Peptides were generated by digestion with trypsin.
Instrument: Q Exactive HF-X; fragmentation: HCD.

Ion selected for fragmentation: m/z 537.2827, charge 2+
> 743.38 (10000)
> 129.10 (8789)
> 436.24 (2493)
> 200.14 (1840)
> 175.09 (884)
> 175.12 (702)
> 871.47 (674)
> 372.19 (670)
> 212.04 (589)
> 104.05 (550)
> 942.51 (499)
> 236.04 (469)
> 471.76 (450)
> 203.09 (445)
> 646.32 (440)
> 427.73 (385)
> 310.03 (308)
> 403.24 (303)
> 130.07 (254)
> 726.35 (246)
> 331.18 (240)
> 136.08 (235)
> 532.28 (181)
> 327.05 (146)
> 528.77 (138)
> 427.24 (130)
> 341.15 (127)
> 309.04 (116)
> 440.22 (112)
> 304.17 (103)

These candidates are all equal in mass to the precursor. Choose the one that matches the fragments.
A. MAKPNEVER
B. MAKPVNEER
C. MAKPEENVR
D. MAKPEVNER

Selected: A, MAKPNEVER. Matching b and y ions: 13 for A, 11 for B, 10 for C and 11 for D.

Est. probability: 0.99
Ions assigned: [(743.38, "y6"), (436.24, "y7(2+)"), (200.14, "int(AK)"), (175.09, "a2"), (175.12, "y1"), (871.47, "y7"), (372.19, "y6(2+)"), (104.05, "immonium M"), (942.51, "y8"), (471.76, "y8(2+)"), (203.09, "b2"), (646.32, "y5"), (427.73, "y7-NH3(2+)"), (403.24, "y3"), (726.35, "y6-NH3"), (331.18, "b3"), (532.28, "y4"), (528.77, "precursor-NH3(2+)"), (427.24, "y7-H2O(2+)"), (341.15, "int(PNE)"), (440.22, "int(PNEV)"), (304.17, "y2")]